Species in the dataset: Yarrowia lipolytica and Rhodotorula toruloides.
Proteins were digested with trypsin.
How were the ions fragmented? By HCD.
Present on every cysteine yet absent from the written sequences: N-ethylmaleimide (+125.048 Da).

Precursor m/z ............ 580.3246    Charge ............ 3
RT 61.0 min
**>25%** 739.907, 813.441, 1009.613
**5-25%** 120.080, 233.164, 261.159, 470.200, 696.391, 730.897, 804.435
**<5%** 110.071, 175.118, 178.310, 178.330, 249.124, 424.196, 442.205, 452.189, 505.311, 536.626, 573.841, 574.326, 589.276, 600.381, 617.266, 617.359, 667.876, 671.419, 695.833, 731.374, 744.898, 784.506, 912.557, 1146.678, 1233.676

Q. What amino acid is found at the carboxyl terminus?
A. Residue: arginine (R).

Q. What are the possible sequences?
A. IFSGTSHPQLAQLIAR
Probability correct: 99%

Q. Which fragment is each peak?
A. H immonium (110.071), F immonium (120.080), y1 (175.118), a2 (233.164), b2 (261.159), y9 2+ (505.311), y10 2+ (573.841), precursor-H2O 3+ (574.326), y5 (600.381), y11 2+ (617.359), y12 2+ (667.876), y6 (671.419), y13 2+ (696.391), y14-H2O 2+ (730.897), y14 2+ (739.907), y7 (784.506), y15-H2O 2+ (804.435), y15 2+ (813.441), y8 (912.557), y9 (1009.613), y10 (1146.678)

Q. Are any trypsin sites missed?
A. No missed cleavages.